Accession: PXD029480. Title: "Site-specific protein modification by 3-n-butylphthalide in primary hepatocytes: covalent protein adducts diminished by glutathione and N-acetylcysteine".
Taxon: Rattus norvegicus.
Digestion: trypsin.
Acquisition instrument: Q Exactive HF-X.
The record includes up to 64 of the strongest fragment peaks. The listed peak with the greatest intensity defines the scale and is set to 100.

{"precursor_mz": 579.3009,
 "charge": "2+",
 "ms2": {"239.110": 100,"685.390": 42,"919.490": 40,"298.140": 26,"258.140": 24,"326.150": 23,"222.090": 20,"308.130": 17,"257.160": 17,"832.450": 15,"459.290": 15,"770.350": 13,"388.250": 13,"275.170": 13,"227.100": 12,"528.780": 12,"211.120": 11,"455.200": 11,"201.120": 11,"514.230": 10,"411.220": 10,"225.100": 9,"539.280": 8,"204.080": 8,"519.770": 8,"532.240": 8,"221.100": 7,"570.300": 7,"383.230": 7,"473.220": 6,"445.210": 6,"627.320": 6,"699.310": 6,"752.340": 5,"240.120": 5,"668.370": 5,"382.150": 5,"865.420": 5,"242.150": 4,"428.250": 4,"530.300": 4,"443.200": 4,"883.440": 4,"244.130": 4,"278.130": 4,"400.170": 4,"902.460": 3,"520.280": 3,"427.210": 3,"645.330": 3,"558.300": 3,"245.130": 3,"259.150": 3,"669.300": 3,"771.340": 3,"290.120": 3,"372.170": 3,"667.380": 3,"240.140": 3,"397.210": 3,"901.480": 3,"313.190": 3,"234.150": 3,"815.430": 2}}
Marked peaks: a2 = 211.120; b2-H2O = 221.100; internal HS = 225.100; b2 = 239.110; internal LQ = 242.150; internal FP = 245.130; y2-H2O = 257.160; y2-NH3 = 258.140; y2 = 275.170; internal PEA = 298.140; b3-H2O = 308.130; internal ALQ = 313.190; b3 = 326.150; internal HSF = 372.170; y3 = 388.250; internal FPEA = 445.210; b4-H2O = 455.200; y4 = 459.290; b4 = 473.220; y9-H2O^2 = 519.770; y9^2 = 528.780; internal PEALQ = 539.280; prec-H2O^2 = 570.300; y6-H2O = 667.380; y6-NH3 = 668.370; y6 = 685.390; b6 = 699.310; b7-H2O = 752.340; b7 = 770.350; y7-NH3 = 815.430; y7 = 832.450; b8-H2O = 865.420; b8 = 883.440; y8-H2O = 901.480; y8-NH3 = 902.460; y8 = 919.490
Ranked matches:
  THSFPEALQK	99%
Mods: none
Elemental formula: C52H80N14O16
Mass error: -0.4 ppm
Intensity explained: 75%
Backbone bonds with an ion: 7 of 9
Source protein: NAD kinase 2, mitochondrial (Nadk2, Q1HCL7)
Location: 182-191
Organism: Rattus norvegicus
Order not shown by the fragments: P5-E6, Q9-K10